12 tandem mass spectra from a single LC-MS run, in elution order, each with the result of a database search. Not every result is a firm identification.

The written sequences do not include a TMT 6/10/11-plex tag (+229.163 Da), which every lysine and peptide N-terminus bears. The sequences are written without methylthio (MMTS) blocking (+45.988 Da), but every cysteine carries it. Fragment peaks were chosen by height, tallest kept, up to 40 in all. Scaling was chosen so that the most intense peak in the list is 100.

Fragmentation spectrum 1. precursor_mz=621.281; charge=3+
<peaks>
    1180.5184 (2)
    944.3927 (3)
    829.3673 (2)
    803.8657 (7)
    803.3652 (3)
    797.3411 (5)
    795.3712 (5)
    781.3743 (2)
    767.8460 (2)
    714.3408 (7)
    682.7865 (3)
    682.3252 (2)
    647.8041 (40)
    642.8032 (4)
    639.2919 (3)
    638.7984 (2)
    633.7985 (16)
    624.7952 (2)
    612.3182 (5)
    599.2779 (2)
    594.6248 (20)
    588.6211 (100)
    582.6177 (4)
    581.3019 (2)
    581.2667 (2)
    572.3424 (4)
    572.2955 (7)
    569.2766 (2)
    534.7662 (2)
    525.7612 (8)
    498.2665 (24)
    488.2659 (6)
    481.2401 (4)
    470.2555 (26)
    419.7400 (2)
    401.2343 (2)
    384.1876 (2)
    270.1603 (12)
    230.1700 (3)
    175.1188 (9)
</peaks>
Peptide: GGGSPPRDDS(ph)Q(deam)PPER
Match confidence: very likely
PTMs: phosphorylation on S10 and deamidation on Q11 | Intensity explained: 62% | Cleavages seen: 6 of 14 | Residues the ladder does not order: G1-G3, P5-R7, S10-Q11, P12-E14
What each peak is:
175.1188	y1+
230.1700	tag ion
384.1876	y3-NH3+
401.2343	b3+
419.7400	b7++
470.2555	b4-H2O+
481.2401	y4-NH3+
488.2659	b4+
498.2665	y4+
525.7612	b9-H2O++
534.7662	b9++
569.2766	b10-H3PO4++
581.2667	int(PPRDD)
588.6211	parent-H3PO4+++
633.7985	b11-H3PO4++
638.7984	y11-H3PO4++
682.3252	b12-H3PO4++
682.7865	b11++
795.3712	b14-H3PO4++

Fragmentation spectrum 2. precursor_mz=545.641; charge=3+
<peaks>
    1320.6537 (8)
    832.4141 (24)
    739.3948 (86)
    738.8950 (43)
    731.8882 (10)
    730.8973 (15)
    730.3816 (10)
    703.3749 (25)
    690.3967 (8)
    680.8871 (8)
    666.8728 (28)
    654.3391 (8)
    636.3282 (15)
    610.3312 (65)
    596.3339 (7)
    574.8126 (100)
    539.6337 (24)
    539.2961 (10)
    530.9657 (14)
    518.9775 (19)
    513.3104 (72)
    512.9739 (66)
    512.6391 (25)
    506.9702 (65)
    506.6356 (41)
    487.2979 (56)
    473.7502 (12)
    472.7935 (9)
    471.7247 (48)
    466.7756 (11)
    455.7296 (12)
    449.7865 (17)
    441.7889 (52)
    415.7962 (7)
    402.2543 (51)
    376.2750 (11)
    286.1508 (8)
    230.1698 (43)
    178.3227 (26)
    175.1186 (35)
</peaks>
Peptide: TKDETDAIQR
Match confidence: likely
What each peak is:
175.1186	y1+
230.1698	tag ion
286.1508	y2-NH3+
402.2543	b3++
466.7756	b4++
487.2979	y4+
539.6337	parent-H2O+++
574.8126	b6++
610.3312	b7++
666.8728	b8++
703.3749	y6+
730.8973	b9++
832.4141	y7+

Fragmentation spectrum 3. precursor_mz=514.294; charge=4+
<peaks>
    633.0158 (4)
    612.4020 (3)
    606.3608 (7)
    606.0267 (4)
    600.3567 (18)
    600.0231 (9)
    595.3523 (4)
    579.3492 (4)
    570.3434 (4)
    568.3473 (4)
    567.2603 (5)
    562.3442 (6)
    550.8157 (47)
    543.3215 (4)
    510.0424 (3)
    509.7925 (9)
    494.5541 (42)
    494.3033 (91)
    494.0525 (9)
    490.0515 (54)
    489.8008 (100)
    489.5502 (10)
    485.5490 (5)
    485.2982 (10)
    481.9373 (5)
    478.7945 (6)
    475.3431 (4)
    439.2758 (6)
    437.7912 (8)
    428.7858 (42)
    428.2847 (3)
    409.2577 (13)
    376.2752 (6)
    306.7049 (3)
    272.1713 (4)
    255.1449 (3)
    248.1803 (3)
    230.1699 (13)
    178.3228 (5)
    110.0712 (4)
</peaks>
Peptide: VTKS(ph)PGETSKPR
Match confidence: toss-up
What each peak is:
230.1699	tag ion
255.1449	y2-NH3+
272.1713	y2+
306.7049	y3-NH3++
409.2577	y5++
428.7858	b4-H3PO4++
489.8008	parent-H3PO4++++
490.0515	parent-H3PO4++++ M+1
509.7925	parent-H2O++++
510.0424	parent-NH3++++
550.8157	y8++
570.3434	b7-H3PO4++
612.4020	y3-NH3+

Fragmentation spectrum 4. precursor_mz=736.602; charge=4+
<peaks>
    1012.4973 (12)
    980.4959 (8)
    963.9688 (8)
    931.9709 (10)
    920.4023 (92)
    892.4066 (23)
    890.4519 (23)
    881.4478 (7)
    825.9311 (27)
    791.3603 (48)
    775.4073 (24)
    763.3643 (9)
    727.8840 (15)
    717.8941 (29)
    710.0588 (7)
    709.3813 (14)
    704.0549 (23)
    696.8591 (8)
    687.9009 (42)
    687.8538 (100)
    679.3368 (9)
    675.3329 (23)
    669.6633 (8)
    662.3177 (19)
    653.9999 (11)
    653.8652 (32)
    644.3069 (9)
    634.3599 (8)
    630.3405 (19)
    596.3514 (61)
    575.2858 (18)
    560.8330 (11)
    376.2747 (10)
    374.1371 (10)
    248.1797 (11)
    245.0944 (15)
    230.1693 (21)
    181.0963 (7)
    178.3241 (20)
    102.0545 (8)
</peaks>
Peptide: SEESEEPM(ox)ETDQN(deam)AKEEEK
Match confidence: very likely
PTMs: oxidation on M8 and deamidation on N13 | Intensity explained: 67% | Cleavages seen: 14 of 18 | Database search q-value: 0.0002 | Residues the ladder does not order: S1-E3, K15-E16
What each peak is:
102.0545	imm(E)
230.1693	tag ion
245.0944	int(PM(ox))
374.1371	int(EPM(ox))
376.2747	y1+
560.8330	y5++
575.2858	b3+
596.3514	y6++
634.3599	y3+
644.3069	b4-H2O+
653.8652	y7++
662.3177	b4+
675.3329	y13+++
709.3813	y8-NH3++
717.8941	y8++
763.3643	a5+
775.4073	y9++
791.3603	b5+
825.9311	y10++
881.4478	y11-H2O++
890.4519	y11++
892.4066	a6+
920.4023	b6+
931.9709	y12-CH4SO++
963.9688	y12++
980.4959	y13-CH4SO++
1012.4973	y13++

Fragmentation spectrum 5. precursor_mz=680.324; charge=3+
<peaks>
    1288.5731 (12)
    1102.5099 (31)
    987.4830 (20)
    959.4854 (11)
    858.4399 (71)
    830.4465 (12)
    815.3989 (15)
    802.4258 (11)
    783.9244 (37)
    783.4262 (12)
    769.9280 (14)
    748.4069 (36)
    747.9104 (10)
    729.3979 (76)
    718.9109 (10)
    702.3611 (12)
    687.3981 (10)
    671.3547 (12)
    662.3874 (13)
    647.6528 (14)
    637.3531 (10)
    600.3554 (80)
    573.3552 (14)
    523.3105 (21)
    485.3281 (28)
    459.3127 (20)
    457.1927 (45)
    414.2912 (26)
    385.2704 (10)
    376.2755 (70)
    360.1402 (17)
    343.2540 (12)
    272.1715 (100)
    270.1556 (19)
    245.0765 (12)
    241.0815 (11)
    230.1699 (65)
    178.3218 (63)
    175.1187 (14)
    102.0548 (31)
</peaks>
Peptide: LAADEEEN(deam)ADNNM(ox)K
Match confidence: near certain
PTMs: deamidation on N8 and oxidation on M13 | Intensity explained: 58% | Cleavages seen: 12 of 13 | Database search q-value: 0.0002 | Residues the ladder does not order: A9-D10
What each peak is:
102.0548	imm(E)
230.1699	tag ion
245.0765	int(DE)
343.2540	b1+
376.2755	y1+
414.2912	b2+
459.3127	y2-CH4SO+
485.3281	b3+
523.3105	y2+
573.3552	y3-CH4SO+
600.3554	b4+
637.3531	y3+
687.3981	y4-CH4SO+
729.3979	b5+
802.4258	y5-CH4SO+
830.4465	a6+
858.4399	b6+
959.4854	a7+
987.4830	b7+
1102.5099	b8+
1288.5731	b10+

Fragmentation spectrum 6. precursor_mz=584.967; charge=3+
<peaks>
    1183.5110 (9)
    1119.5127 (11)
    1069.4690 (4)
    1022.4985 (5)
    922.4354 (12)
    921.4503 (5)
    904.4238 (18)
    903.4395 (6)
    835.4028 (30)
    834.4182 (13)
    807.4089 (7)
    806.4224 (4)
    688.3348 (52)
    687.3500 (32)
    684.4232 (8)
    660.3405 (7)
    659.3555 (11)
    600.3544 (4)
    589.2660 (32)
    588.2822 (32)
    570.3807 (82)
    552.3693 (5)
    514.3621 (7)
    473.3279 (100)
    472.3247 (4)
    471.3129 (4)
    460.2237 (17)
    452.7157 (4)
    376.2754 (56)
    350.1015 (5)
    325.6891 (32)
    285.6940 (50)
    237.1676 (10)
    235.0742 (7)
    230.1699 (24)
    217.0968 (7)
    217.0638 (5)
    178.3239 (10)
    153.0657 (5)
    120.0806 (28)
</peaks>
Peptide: DDQ(deam)VFSM(ox)NPPK
Match confidence: very likely
PTMs: deamidation on Q3 and oxidation on M7 | Intensity explained: 75% | Cleavages seen: 9 of 10 | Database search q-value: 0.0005 | Residues the ladder does not order: D1-D2
What each peak is:
120.0806	imm(F)
217.0638	int(SM(ox)-H2O)
230.1699	tag ion
235.0742	int(SM(ox))
237.1676	y2++
285.6940	y3++
376.2754	y1+
460.2237	b2+
473.3279	y2+
552.3693	y3-H2O+
570.3807	y3+
589.2660	b3+
660.3405	a4+
684.4232	y4+
688.3348	b4+
807.4089	a5+
835.4028	b5+
904.4238	b6-H2O+
922.4354	b6+
1069.4690	b7+
1119.5127	b8-CH4SO+
1183.5110	b8+

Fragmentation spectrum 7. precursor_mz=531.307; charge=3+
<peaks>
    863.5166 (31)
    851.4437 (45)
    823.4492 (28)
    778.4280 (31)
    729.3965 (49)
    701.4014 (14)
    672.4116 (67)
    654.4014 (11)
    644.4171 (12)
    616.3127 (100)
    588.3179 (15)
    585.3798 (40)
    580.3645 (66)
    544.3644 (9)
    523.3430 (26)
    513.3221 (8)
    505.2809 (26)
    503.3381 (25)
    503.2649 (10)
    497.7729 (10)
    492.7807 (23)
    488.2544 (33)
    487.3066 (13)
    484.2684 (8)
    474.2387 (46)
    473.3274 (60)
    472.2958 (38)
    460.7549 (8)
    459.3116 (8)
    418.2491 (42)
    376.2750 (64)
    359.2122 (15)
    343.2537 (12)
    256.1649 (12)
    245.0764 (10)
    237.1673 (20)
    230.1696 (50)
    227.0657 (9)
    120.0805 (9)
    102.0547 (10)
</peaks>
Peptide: EEQLLS(-h2o)TGFK
Match confidence: toss-up
Other candidates: EEQLLST(-h2o)GFK, long shot
What each peak is under the best match:
102.0547	imm(E)
120.0805	imm(F)
230.1696	tag ion
359.2122	b1+
376.2750	y1+
488.2544	b2+
523.3430	y2+
580.3645	y3+
588.3179	a3+
616.3127	b3+
701.4014	a4+
729.3965	b4+
863.5166	y6+

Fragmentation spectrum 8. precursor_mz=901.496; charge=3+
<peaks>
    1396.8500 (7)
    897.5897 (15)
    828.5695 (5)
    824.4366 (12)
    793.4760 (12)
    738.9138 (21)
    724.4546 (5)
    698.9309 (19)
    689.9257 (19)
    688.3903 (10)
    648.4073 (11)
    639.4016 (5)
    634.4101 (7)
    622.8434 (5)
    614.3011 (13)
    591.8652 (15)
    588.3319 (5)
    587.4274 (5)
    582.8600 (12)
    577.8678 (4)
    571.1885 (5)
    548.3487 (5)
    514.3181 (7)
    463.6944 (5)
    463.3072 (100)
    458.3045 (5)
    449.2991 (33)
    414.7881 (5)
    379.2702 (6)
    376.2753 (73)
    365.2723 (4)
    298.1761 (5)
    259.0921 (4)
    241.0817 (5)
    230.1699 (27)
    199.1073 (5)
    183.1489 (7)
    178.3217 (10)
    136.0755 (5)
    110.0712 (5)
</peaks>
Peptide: KGLAS(ph)PTSITPISSPLCSK selected as M+2
Match confidence: very likely
PTMs: phosphorylation on S5 | Intensity explained: 70% | Cleavages seen: 5 of 18 | Residues the ladder does not order: G2-L3, S5-C17
What each peak is:
199.1073	int(PT)
230.1699	tag ion
298.1761	int(PIS)
376.2753	y1+
379.2702	b3++
414.7881	b4++
449.2991	b5-H3PO4++
463.3072	y2+
548.3487	b7-H3PO4++
587.4274	b1+
588.3319	b7-H2O++
591.8652	b8-H3PO4++
648.4073	b9-H3PO4++
688.3903	b9-H2O++
698.9309	b10-H3PO4++
738.9138	b10-H2O++
828.5695	b4+
897.5897	b5-H3PO4+
1396.8500	b10-H3PO4+

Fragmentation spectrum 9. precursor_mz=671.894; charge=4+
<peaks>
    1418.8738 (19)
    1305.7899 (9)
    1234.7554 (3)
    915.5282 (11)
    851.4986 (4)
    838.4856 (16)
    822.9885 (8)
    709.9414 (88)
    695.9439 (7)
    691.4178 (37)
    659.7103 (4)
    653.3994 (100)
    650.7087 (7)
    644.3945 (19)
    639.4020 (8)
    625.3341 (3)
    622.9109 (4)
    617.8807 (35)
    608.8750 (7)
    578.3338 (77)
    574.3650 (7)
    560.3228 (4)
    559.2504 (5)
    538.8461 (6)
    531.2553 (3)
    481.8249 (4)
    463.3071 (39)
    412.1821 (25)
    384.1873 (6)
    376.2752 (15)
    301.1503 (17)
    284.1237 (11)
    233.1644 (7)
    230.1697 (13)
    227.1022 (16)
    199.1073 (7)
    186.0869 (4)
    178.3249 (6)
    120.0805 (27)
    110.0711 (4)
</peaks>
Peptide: YKVLNASAIPEGQYIDSK selected as M+1
Match confidence: very likely
PTMs: only the fixed ones | Intensity explained: 82% | Cleavages seen: 13 of 17 | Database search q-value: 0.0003 | Residues the ladder does not order: Y1-L4, P10-E11
What each peak is:
186.0869	int(NA)
199.1073	int(PE-CO)
227.1022	int(PE)
230.1697	tag ion
284.1237	int(PEG)
376.2752	y1+
412.1821	int(PEGQ)
463.3071	y2+
481.8249	b4++
538.8461	b5++
560.3228	y3-H2O+
574.3650	b6++
578.3338	y3+
608.8750	b7-H2O++
617.8807	b7++
644.3945	b8-H2O++
653.3994	b8++
691.4178	y4+
709.9414	b9++
822.9885	b11++
851.4986	b12++
915.5282	b13++
1234.7554	b7+
1305.7899	b8+
1418.8738	b9+

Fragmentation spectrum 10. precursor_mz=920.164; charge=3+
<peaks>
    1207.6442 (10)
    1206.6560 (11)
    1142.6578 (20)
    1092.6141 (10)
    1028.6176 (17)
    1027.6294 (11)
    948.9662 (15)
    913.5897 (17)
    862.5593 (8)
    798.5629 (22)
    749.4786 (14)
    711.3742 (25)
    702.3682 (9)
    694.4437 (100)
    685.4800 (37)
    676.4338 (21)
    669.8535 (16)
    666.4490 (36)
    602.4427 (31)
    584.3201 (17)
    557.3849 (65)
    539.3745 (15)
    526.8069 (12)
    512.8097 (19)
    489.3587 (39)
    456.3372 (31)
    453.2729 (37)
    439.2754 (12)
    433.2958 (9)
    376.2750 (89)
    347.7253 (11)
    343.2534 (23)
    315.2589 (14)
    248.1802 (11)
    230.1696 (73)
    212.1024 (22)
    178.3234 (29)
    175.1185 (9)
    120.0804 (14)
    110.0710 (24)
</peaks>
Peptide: IITHPNFN(deam)GNTLDNDIM(ox)LIK
Match confidence: very likely
PTMs: deamidation on N8 and oxidation on M17 | Intensity explained: 87% | Cleavages seen: 14 of 19 | Residues the ladder does not order: P5-N6, G9-N10, T11-L12, D13-D15
What each peak is:
110.0710	imm(H)
120.0804	imm(F)
212.1024	int(PN)
230.1696	tag ion
315.2589	a1+
343.2534	b1+
347.7253	b4++
376.2750	y1+
453.2729	b6++
456.3372	b2+
489.3587	y2+
526.8069	b7++
539.3745	b3-H2O+
557.3849	b3+
584.3201	b8++
602.4427	y3+
666.4490	a4+
669.8535	b10++
676.4338	b4-H2O+
685.4800	y4-CH4SO+
694.4437	b4+
711.3742	b11-H2O++
749.4786	y4+
798.5629	y5-CH4SO+
862.5593	y5+
913.5897	y6-CH4SO+
948.9662	b15++
1027.6294	y7-CH4SO+
1142.6578	y8-CH4SO+
1206.6560	y8+

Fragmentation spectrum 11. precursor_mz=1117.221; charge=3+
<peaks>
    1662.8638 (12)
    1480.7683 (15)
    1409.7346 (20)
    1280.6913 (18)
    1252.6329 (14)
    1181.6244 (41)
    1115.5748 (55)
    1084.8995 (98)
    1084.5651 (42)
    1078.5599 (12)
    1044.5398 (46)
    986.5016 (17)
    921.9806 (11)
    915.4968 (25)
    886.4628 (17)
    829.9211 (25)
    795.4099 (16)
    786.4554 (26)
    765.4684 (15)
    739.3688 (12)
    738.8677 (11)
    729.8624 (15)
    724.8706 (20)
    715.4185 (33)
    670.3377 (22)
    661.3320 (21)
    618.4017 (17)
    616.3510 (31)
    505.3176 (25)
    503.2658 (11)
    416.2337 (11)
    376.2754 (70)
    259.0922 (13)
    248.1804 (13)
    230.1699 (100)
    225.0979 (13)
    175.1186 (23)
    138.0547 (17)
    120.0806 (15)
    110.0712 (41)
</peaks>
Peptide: GESLVAEEAHSHLS(ph)LAEVGTEEFLQ(deam)K
Match confidence: very likely
PTMs: phosphorylation on S14 and deamidation on Q25 | Intensity explained: 92% | Cleavages seen: 20 of 25 | Residues the ladder does not order: G1-E2, S14-L15, G19-E22
What each peak is:
110.0712	imm(H)
120.0806	imm(F)
225.0979	int(HS)
230.1699	tag ion
259.0922	int(EE)
376.2754	y1+
416.2337	b2+
503.2658	b3+
505.3176	y2+
616.3510	b4+
618.4017	y3+
661.3320	b11-H2O++
670.3377	b11++
715.4185	b5+
729.8624	b12-H2O++
738.8677	b12++
739.3688	b12++ M+1
765.4684	y4+
786.4554	b6+
795.4099	b13++
829.9211	b14-H3PO4++
886.4628	b15-H3PO4++
915.4968	b7+
921.9806	b16-H3PO4++
986.5016	b17-H3PO4++
1044.5398	b8+
1084.5651	parent-H3PO4+++
1084.8995	parent-H3PO4+++ M+1
1115.5748	b9+
1181.6244	y8+
1252.6329	b10+
1280.6913	y9+
1409.7346	y10+
1480.7683	y11+
1662.8638	y13-H3PO4+

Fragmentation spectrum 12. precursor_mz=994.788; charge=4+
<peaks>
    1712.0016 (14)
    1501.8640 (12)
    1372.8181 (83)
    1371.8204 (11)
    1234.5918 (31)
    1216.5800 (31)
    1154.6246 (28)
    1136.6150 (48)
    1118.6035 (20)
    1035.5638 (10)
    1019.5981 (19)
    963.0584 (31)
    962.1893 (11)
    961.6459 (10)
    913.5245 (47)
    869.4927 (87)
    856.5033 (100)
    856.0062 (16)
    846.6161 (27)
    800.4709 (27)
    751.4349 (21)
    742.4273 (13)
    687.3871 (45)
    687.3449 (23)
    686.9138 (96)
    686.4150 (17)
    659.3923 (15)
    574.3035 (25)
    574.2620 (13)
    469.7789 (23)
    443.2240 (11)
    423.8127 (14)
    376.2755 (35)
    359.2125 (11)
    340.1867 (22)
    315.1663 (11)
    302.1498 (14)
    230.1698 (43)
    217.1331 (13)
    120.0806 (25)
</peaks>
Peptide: ETGGLLS(ph)PSTPFGASNLLVNPLEPQN(deam)ADKIK
Match confidence: toss-up
Other candidates: ETGGLLS(ph)PSTPFGASNLLVNPLEPQ(deam)NADKIK, long shot
What each peak is under the best match:
120.0806	imm(F)
230.1698	tag ion
302.1498	int(PFG)
315.1663	int(SNL)
340.1867	int(PLE)
359.2125	b1+
376.2755	y1+
423.8127	y3++
574.2620	int(PFGASN)
574.3035	b4+
659.3923	a5+
686.9138	y8++
687.3871	b5+
742.4273	y9-H2O++
751.4349	y9++
800.4709	b6+
846.6161	y3+
856.5033	y11++
869.4927	b7-H3PO4+
913.5245	y12++
961.6459	y4+
963.0584	y13++
1019.5981	y14++
1154.6246	b10-H3PO4+
1234.5918	b10-H2O+
1372.8181	y8+
1501.8640	y9+
1712.0016	y11+

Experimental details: The biological source of the sample is Mus musculus. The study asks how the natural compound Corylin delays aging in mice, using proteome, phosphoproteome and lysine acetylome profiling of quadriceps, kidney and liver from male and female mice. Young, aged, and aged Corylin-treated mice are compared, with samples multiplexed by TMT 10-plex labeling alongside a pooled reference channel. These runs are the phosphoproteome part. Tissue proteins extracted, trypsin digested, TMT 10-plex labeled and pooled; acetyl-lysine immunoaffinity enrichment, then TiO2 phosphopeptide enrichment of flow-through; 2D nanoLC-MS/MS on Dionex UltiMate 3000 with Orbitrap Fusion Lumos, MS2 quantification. Sample conditions: strain: C57BL/6J; material: quadriceps muscle; extract: TiO2 phosphopeptide enrichment (acetyl-lysine flow-through); sex: female; mixed groups: young, aged, aged + Corylin, pooled reference. Cleavage enzyme: trypsin. Mass spectrometer used: Orbitrap Fusion Lumos.